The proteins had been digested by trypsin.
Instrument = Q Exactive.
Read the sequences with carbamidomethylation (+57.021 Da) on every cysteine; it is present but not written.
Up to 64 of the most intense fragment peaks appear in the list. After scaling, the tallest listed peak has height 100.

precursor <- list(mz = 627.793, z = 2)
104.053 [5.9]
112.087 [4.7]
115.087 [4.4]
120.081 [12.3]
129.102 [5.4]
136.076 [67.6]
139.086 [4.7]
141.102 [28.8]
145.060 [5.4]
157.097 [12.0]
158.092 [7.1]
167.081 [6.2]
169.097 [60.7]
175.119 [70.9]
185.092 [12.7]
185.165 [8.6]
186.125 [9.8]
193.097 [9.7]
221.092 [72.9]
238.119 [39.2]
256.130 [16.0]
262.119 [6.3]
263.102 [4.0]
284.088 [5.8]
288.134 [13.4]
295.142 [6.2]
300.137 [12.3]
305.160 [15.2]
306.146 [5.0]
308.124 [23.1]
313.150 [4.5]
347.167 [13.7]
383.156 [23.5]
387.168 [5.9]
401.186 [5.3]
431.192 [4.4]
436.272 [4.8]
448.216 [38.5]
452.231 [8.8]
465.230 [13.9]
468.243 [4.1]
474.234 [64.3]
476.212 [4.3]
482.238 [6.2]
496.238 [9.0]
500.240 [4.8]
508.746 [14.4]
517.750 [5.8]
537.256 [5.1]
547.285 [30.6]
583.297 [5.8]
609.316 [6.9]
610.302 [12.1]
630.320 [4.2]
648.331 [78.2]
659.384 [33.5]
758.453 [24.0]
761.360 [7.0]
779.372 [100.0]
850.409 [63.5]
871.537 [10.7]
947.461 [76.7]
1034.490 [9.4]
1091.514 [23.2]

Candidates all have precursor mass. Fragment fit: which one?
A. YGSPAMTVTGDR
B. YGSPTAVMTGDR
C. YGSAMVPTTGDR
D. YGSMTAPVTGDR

Candidate A, YGSPAMTVTGDR.

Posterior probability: 0.99
What each peak is:
  175.119 y1
  347.167 y3
  448.216 y4
  547.285 y5
  648.331 y6
  779.372 y7
  850.409 y8
  947.461 y9
  474.234 y9²⁺
  1034.490 y10
  517.750 y10²⁺
  1091.514 y11
  221.092 b2
  308.124 b3
  476.212 b5
  158.092 y1-NH3
  431.192 y4-NH3
  630.320 y6-H2O
  761.360 y7-H2O
  465.230 y9-H2O²⁺
  508.746 y10-H2O²⁺
  537.256 y11-H2O²⁺
  387.168 b4-H2O
  193.097 a2
  141.102 internal PA-CO
  145.060 internal GS
  157.097 internal SP-CO
  167.081 internal SP-H2O
  169.097 internal PA
  185.092 internal SP
  238.119 internal SPA-H2O
  256.130 internal SPA
  300.137 internal PAM
  313.150 internal GSPA
  401.186 internal PAMT
  104.053 Imm-M
  112.087 Imm-R-NH3
  136.076 Imm-Y